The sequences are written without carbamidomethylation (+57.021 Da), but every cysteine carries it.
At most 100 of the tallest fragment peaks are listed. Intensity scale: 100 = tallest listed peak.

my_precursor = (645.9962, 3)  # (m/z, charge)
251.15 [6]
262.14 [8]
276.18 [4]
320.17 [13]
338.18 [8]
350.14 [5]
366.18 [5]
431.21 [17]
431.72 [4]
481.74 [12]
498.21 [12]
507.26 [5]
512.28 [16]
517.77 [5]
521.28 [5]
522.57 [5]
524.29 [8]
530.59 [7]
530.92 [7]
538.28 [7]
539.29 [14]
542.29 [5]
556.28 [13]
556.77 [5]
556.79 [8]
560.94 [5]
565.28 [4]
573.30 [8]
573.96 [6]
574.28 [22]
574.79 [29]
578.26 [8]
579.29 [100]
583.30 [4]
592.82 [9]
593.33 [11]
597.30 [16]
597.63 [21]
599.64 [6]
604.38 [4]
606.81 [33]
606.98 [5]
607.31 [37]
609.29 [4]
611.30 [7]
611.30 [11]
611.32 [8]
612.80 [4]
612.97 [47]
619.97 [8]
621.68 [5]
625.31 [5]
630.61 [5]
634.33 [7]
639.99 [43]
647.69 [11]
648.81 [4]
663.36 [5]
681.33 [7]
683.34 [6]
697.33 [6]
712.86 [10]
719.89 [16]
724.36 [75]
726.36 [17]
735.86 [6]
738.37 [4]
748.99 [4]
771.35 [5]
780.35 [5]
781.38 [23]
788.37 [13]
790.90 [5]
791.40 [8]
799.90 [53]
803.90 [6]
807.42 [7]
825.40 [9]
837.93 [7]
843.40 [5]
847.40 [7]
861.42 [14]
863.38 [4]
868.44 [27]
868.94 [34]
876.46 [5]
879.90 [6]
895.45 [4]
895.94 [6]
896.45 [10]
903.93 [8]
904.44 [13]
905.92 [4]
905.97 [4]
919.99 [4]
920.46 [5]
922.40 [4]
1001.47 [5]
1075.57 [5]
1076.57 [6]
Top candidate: VTHCLITHLHPDHIDK, probability 99%
Molecular formula: C85H134N26O24S | Share of listed intensity explained: 60% | Cleavages seen: 13 of 15 | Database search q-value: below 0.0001 | Neutral mass: 1934.967 Da
Matched peaks: y2 = 262.14; y4 = 512.28; y6 = 724.36; y7 = 861.42; y7(2+) = 431.21; y9(2+) = 556.28; y11(2+) = 663.36; y12(2+) = 719.89; y13(2+) = 799.90; y14(2+) = 868.44; y14(3+) = 579.29; y15(3+) = 612.97; b3 = 338.18; b4 = 498.21; b5 = 611.30; b8(2+) = 481.74; b9 = 1075.57; b9(2+) = 538.28; b10(2+) = 606.81; b12(2+) = 712.86; b13(2+) = 781.38; b14(2+) = 837.93; b15(2+) = 895.45; y5-H2O = 609.29; y7-H2O = 843.40; y13-H2O(2+) = 790.90; y13-NH3(2+) = 791.40; b3-H2O = 320.17; b7-H2O = 807.42; a5 = 583.30; parent-H2O(3+) = 639.99; internal HPD = 350.14; internal PDHID = 578.26; b10(2+) 13C = 607.31; y14(2+) 13C = 868.94; b15(2+) 13C = 895.94; b15(2+) 13C2 = 896.45; b9 13C = 1076.57

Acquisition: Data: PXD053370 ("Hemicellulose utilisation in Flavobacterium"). Species of origin: Flavobacterium sp. F52. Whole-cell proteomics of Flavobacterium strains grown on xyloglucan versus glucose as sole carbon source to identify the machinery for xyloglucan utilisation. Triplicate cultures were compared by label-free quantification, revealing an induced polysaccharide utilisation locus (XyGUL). Conditions of this sample: strain: DSM2064 (UW101); material: whole cells; medium: minimal A medium with xyloglucan. The sample was digested using trypsin. Instrument | Orbitrap Fusion.